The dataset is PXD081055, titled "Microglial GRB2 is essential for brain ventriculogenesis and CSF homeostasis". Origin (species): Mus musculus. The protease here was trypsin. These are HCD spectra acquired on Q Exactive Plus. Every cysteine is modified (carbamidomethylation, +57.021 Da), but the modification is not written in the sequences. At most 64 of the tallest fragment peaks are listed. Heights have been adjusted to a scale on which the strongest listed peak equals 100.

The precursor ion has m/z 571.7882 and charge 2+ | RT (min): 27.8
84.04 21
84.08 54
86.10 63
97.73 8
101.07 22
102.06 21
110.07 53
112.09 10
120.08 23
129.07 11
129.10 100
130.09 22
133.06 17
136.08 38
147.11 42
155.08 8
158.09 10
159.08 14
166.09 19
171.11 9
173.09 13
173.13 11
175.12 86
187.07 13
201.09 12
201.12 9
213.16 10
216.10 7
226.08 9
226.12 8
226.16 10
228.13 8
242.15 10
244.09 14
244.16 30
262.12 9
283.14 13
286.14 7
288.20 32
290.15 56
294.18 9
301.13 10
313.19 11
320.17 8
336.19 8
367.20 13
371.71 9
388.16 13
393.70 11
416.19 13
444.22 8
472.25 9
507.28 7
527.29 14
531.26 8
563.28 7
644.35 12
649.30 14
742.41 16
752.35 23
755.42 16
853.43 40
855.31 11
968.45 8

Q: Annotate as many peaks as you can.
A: y1 +R = 175.12; y2 +D = 290.15; y5 +PFD = 649.30; b2 +SL = 201.12; b7 = 853.43; b8 +D = 968.45; y1-NH3 = 158.09; b3-H2O = 320.17; a2 = 173.13; Imm-L/I = 86.10; Imm-H = 110.07; Imm-R-NH3 = 112.09; Imm-F = 120.08

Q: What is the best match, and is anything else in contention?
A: {"SLHRPFDDR": 0.95}